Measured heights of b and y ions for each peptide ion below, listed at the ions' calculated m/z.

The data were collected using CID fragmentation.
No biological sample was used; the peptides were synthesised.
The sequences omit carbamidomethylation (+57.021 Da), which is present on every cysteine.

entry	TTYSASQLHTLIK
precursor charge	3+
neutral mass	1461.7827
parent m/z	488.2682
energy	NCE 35
# m/e|rel. int.|label
147.113|0.002|y1
187.144|0.002|y3^2
203.103|0.071|b2
260.197|0.003|y2
306.197|0.003|y5^2
362.739|0.004|y6^2
366.166|0.004|b3
373.281|0.003|y3
426.769|0.004|y7^2
453.198|0.009|b4
470.285|0.128|y8^2
474.329|0.007|y4
505.803|0.031|y9^2
524.235|0.003|b5
549.319|0.133|y10^2
602.304|0.005|b11^2
611.267|0.009|b6
611.388|0.009|y5
630.851|1.000|y11^2
658.846|0.003|b12^2
681.375|0.040|y12^2
724.472|0.011|y6
739.326|0.001|b7
852.410|0.001|b8
852.530|0.001|y7
939.562|0.001|y8
989.469|0.001|b9
1010.599|0.001|y9
1097.631|0.001|y10
//

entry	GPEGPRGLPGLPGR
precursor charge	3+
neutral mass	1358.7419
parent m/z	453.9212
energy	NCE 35
# m/e|rel. int.|label
155.081|0.076|b2
165.100|0.032|y3^2
175.119|0.035|y1
221.642|0.011|y4^2
232.140|0.015|y2
250.153|0.005|y5^2
284.124|0.074|b3
297.653|0.031|b6^2
298.679|1.000|y6^2
326.164|0.029|b7^2
329.193|0.394|y3
341.146|0.039|b4
355.221|0.024|y7^2
382.706|0.920|b8^2
383.732|0.033|y8^2
431.233|0.110|b9^2
438.198|0.052|b5
442.277|0.166|y4
461.783|0.005|y9^2
499.299|0.156|y5
510.309|0.186|y10^2
516.285|0.262|b11^2
538.820|0.304|y11^2
564.812|0.170|b12^2
593.322|0.024|b13^2
594.299|0.088|b6
596.352|0.597|y6
603.341|0.387|y12^2
651.321|0.011|b7
709.436|0.003|y7
764.405|0.381|b8
766.457|0.028|y8
918.479|0.015|b10
1031.563|0.016|b11
//

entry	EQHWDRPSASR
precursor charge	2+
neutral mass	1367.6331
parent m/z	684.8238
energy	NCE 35
# m/e|rel. int.|label
258.108|0.025|b2
259.140|0.004|y5^2
262.151|0.016|y2
333.188|0.028|y3
337.191|0.028|y6^2
348.640|0.011|b5^2
395.167|0.121|b3
420.220|0.040|y4
475.217|0.013|b7^2
487.744|0.063|y8^2
517.273|0.639|y5
554.252|0.049|b9^2
556.273|0.222|y9^2
581.247|0.054|b4
597.768|0.065|b10^2
620.302|0.821|y10^2
673.374|1.000|y6
696.274|0.398|b5
788.401|0.022|y7
852.375|0.143|b6
949.427|0.009|b7
974.480|0.032|y8
1036.459|0.022|b8
1107.497|0.030|b9
1111.539|0.039|y9
1194.529|0.111|b10
1239.598|0.011|y10
//

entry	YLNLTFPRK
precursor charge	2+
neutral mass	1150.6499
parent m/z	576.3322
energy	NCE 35
# m/e|rel. int.|label
274.171|0.001|y4^2
277.155|0.190|b2
303.214|0.014|y2
324.695|0.009|y5^2
381.237|0.023|y6^2
391.198|0.403|b3
400.267|0.290|y3
438.259|0.599|y7^2
494.801|0.215|y8^2
503.279|0.012|b8^2
504.282|0.110|b4
547.335|0.514|y4
605.329|0.066|b5
648.383|1.000|y5
752.398|0.022|b6
761.467|0.302|y6
849.451|0.003|b7
875.510|0.573|y7
988.594|0.020|y8
1005.552|0.038|b8
//

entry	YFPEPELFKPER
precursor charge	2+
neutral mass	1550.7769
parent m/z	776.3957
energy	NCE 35
# m/e|rel. int.|label
304.162|0.003|y2
311.139|0.019|b2
395.235|0.010|y6^2
401.214|0.044|y3
408.192|0.006|b3
508.282|0.235|y8^2
529.309|0.031|y4
537.234|0.020|b4
576.292|0.009|b9^2
621.330|1.000|y10^2
634.287|0.003|b5
676.378|0.049|y5
689.340|0.014|b11^2
694.864|0.082|y11^2
789.462|0.037|y6
876.414|0.014|b7
918.504|0.010|y7
1015.557|0.274|y8
1023.482|0.024|b8
1144.600|0.022|y9
1151.577|0.019|b9
1241.652|0.141|y10
1248.630|0.001|b10
1377.672|0.008|b11
1388.721|0.006|y11
//